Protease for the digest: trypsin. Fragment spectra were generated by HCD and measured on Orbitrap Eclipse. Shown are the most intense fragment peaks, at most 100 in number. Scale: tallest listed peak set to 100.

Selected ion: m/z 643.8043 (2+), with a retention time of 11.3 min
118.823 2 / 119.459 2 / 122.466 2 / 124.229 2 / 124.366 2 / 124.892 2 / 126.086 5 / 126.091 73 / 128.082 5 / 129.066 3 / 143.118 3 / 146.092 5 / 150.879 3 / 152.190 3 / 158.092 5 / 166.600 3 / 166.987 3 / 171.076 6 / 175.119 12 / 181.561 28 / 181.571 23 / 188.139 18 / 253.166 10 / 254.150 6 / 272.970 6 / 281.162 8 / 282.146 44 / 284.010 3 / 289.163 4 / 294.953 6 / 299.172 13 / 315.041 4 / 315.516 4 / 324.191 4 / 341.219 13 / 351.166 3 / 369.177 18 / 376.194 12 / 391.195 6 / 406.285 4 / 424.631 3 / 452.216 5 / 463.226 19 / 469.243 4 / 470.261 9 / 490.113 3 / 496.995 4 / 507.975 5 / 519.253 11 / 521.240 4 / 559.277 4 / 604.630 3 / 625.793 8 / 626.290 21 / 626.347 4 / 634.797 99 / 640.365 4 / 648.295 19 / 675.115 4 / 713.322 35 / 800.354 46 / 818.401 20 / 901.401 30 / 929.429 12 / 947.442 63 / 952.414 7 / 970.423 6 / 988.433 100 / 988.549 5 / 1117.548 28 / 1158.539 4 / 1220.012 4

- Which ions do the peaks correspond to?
  175.119  y(1)
289.163  y(3)
376.194  y(4)
463.226  y(5)
626.290  y(6)
713.322  y(7)
800.354  y(8)
901.401  y(9)
988.433  y(10)
1158.539  y(11)
299.172  b(2)
158.092  y(1)-17
970.423  y(10)-18
281.162  b(2)-18
282.146  b(2)-17
369.177  b(3)-17
469.243  b(4)-18
634.797  precursor-18^2
126.091  imm. K(ac)-17
143.118  imm. K(ac)

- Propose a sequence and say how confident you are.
  QK(+42.01)STSSYSSGGR
How sure: 0.99